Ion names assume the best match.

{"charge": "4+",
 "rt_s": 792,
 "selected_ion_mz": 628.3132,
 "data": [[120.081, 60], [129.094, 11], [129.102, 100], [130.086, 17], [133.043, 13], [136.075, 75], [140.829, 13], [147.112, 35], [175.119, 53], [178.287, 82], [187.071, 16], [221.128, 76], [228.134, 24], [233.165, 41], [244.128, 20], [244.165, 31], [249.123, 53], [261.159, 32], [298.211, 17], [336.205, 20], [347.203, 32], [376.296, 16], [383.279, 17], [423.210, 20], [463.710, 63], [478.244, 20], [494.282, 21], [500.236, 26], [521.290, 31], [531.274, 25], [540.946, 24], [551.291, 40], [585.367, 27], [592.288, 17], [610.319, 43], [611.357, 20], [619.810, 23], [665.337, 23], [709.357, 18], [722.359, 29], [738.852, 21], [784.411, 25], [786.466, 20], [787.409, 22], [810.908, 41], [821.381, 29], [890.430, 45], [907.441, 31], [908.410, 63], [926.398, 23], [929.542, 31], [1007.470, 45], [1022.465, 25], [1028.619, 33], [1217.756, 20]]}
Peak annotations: immonium F = 120.081, y1 = 175.119, int. VVH = 336.205, y3 = 347.203, b3 = 423.210, b8^2+ = 463.710, y5 = 551.291, y6 = 665.337, y7 = 722.359, y15-NH3^2+ = 784.411, y9 = 907.441, b8-H2O = 908.410, b9-H2O = 1007.470, y10 = 1022.465
Hits:
1) ERHPGSFDVVHVKDANGNGFATR 0.90
PTMs: none | Matched intensity: 29% | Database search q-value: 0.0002 | Protein: 40S ribosomal protein S4 (Rps4l, Q3V1Z5) | Species: Mus musculus | Residues the ladder does not order: E1-H3, P4-D8, V9-K13, A15-N16, G19-F20, A21-T22

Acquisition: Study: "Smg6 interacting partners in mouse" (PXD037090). Biological source: Mus musculus. Proteolysis: trypsin. Tandem mass spectra were obtained on LTQ Orbitrap Elite by means of HCD fragmentation.